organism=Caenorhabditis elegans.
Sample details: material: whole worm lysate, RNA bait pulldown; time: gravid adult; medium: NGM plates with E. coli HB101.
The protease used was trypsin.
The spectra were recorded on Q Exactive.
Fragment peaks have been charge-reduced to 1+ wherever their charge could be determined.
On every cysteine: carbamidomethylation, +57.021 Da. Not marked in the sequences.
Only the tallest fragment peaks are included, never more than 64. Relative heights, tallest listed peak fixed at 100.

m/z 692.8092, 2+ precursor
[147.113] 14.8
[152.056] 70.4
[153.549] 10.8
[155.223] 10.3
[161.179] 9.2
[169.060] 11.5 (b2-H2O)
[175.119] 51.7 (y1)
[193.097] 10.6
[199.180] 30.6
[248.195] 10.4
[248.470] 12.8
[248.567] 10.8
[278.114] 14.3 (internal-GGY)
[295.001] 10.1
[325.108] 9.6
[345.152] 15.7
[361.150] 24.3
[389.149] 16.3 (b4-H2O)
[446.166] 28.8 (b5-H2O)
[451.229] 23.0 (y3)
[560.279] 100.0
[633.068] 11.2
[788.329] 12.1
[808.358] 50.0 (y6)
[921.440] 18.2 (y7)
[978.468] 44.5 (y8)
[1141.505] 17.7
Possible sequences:
- EGGYGLNQDFER: secure, 99%
PTMs: none
Molecular formula: C59H85N17O22
Bonds covered: 5 of 11
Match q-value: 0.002
From protein: Eukaryotic elongation factor 2 kinase (efk-1, O01991)
Position in protein: 724-735
Measured neutral mass: 1383.604 Da
Residues whose order the peaks leave open: E1-Y4, N7-D9, F10-E11